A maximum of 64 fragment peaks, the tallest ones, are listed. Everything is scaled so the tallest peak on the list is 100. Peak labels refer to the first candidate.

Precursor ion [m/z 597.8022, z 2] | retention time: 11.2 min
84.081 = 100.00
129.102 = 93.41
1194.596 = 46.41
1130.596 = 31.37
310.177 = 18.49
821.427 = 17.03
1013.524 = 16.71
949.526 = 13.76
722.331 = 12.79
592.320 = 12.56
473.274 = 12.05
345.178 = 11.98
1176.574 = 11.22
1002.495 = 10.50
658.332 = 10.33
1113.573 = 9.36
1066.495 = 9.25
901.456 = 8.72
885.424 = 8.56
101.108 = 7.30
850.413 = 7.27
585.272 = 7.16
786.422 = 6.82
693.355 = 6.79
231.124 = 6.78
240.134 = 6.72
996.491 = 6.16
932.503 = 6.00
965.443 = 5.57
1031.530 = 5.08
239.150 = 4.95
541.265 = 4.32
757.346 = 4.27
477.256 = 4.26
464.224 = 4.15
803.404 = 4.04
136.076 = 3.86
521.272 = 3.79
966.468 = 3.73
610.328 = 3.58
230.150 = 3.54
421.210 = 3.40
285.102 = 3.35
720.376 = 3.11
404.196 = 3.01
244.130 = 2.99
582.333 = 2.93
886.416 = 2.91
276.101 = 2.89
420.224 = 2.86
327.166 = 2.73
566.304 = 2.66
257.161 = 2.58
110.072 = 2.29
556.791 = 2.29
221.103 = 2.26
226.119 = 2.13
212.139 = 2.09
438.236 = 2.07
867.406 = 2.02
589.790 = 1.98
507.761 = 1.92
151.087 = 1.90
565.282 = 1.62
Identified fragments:
- 84.081: imm. K-NH3
- 101.108: a1
- 110.072: imm. H
- 136.076: imm. Y
- 212.139: b2-H2O
- 230.150: b2
- 310.177: y2
- 327.166: b3-H2O
- 345.178: b3
- 404.196: internal-M[Oxidation]QK
- 420.224: y3-H2O
- 421.210: y3-NH3
- 438.236: y3
- 473.274: b4
- 521.272: y4-CH4SO
- 582.333: a5
- 585.272: y4
- 592.320: b5-H2O
- 610.328: b5
- 658.332: y5-CH4SO
- 722.331: y5
- 786.422: y6-CH4SO
- 821.427: b7-CH4SO
- 885.424: b7
- 901.456: y7-CH4SO
- 949.526: b8-CH4SO
- 996.491: b8-NH3
- 1013.524: b8
- 1066.495: y8
- 1194.596: precursor
Rank 1: KTDKHM[Oxidation]QKY, 99%
Mods: oxidation on M6
Calculated monoisotopic mass: 1193.5863 Da
Share of listed intensity explained: 58%
Backbone bonds with an ion: 8 of 8
Organism: Homo sapiens

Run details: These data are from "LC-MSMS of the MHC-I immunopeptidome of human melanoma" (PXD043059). Sampled organism(s): Homo sapiens. Conditions of this sample: extract: MHC class I immunoprecipitated peptides. Undigested sample; no protease applied. The data come from orbitrap.